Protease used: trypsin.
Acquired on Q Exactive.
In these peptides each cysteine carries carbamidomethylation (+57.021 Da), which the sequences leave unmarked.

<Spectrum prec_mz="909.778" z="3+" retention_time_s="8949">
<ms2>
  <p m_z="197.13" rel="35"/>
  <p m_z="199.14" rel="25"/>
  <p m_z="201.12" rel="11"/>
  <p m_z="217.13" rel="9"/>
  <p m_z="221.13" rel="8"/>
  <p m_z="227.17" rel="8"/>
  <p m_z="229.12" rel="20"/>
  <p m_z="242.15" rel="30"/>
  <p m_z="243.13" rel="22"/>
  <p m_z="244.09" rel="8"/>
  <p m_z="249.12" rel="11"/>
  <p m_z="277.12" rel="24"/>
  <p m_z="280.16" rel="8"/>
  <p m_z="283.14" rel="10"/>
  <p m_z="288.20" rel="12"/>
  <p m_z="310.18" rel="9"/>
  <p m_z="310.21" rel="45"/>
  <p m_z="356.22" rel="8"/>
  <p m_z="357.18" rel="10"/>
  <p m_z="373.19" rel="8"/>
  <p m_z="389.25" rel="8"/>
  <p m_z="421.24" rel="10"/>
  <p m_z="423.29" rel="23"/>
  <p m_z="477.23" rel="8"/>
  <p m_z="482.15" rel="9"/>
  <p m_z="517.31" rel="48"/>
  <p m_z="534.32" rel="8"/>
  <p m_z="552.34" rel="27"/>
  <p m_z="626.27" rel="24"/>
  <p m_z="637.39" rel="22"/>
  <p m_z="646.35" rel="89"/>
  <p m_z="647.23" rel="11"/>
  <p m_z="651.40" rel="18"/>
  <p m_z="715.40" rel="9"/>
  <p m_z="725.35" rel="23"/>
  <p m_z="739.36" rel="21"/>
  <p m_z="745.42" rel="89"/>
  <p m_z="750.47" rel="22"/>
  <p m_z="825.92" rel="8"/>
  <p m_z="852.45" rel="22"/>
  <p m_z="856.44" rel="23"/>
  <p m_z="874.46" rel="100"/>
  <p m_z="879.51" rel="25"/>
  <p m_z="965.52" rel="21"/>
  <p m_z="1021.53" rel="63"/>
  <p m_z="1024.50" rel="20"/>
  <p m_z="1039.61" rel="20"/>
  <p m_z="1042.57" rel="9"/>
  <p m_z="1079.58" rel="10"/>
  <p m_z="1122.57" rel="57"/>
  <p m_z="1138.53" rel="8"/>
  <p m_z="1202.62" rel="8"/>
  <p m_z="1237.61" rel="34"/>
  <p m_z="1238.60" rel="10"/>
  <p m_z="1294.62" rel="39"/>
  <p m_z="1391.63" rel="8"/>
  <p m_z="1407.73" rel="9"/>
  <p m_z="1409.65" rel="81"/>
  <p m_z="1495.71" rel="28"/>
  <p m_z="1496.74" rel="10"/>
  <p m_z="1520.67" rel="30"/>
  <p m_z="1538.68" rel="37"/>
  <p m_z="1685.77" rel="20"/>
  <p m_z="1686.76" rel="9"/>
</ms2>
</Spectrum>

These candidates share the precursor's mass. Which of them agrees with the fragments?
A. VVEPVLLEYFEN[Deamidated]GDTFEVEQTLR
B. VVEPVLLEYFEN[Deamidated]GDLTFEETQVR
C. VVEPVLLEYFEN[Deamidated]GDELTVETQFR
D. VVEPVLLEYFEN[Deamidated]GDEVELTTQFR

A, peptide VVEPVLLEYFEN[Deamidated]GDTFEVEQTLR. Series b and y, matched ions: 18 for A, 11 for B, 11 for C and 11 for D.

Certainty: 0.99
Fragment matches:
y7 874.46
y5 646.35
y6 745.42
y12 1409.65
y8 1021.53
y9 1122.57
y4 517.31
PVL internal 310.21
y11 1294.62
y13 1538.68
PV internal 197.13
y10 1237.61
y13-H2O 1520.67
PVLLE internal 552.34
b8 879.51
b2 199.14
FE internal 277.12
PVLL internal 423.29
y7-H2O 856.44
LE internal 243.13
b6 637.39
b7 750.47
VE internal 229.12
y14 1685.77
y2 288.20
VE-CO internal 201.12
TF internal 249.12
VEQ internal 357.18
b3-H2O 310.18
b9 1042.57
PVLLEY internal 715.40
y3 389.25
LL internal 227.17
TF-CO internal 221.13
TFEV internal 477.23
y12-H2O 1391.63
LLE internal 356.22